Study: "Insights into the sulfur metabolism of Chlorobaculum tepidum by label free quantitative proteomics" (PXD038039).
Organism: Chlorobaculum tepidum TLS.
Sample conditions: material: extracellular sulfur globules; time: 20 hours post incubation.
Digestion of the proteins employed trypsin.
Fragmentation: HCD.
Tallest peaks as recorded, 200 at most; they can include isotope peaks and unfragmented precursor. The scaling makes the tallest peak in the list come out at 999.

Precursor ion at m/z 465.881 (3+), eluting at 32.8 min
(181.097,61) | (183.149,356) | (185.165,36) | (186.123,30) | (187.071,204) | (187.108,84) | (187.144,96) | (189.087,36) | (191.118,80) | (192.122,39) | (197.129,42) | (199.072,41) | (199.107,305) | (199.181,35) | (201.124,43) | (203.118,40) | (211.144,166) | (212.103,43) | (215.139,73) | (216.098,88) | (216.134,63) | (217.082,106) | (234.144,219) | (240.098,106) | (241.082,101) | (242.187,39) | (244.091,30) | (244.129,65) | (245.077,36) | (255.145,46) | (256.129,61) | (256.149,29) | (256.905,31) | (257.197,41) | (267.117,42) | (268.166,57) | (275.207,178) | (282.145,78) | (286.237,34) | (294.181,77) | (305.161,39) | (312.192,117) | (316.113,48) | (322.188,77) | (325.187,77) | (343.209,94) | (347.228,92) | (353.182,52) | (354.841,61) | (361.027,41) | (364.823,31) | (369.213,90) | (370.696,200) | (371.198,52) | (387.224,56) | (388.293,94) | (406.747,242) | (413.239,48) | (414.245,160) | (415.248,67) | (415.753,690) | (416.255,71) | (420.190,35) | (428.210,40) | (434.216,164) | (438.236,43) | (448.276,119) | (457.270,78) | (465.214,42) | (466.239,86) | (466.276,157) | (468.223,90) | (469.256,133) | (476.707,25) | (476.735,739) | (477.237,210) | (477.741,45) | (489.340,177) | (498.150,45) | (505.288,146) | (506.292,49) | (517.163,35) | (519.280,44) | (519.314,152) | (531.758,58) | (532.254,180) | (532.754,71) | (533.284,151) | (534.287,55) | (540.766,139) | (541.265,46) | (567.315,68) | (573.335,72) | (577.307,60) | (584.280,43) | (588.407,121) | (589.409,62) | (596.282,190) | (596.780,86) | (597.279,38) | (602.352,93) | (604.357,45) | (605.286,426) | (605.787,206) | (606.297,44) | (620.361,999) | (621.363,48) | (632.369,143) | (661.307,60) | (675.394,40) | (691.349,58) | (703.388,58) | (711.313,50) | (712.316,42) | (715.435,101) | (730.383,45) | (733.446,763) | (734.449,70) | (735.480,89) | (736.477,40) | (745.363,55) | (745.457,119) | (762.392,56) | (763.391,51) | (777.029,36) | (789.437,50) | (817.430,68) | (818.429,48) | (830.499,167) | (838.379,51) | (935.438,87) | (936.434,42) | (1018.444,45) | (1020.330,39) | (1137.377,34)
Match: GEEQPDRDFFR
Estimated confidence: confident, 99%
PTMs: none
Formula: C60H86N18O21
Share of listed intensity explained: 25%
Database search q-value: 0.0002
From protein: Uncharacterized protein (CT1213, Q8KD42)
Residues: 68-78
Observed mass: 1394.621 Da
Order taken from the database: G1-E2, F10-R11
Annotated peaks: y2 at 322.188; y3 at 469.256; y4 at 584.280; y5^2 at 370.696; y6^2 at 428.210; y7^2 at 476.735; y8^2 at 540.766; y9^2 at 605.286; b2 at 187.071; b3 at 316.113; y2-NH3 at 305.161; y6-NH3 at 838.379; y7-NH3 at 935.438; y7-NH3^2 at 468.223; y8-H2O^2 at 531.758; y8-NH3^2 at 532.254; y9-H2O^2 at 596.282; y5^2 M+1 at 371.198; y7^2 M+1 at 477.237; y7^2 M+2 at 477.741; y8-NH3^2 M+1 at 532.754; y8^2 M+1 at 541.265; y9-H2O^2 M+1 at 596.780; y9-H2O^2 M+2 at 597.279; y9^2 M+1 at 605.787; y7-NH3 M+1 at 936.434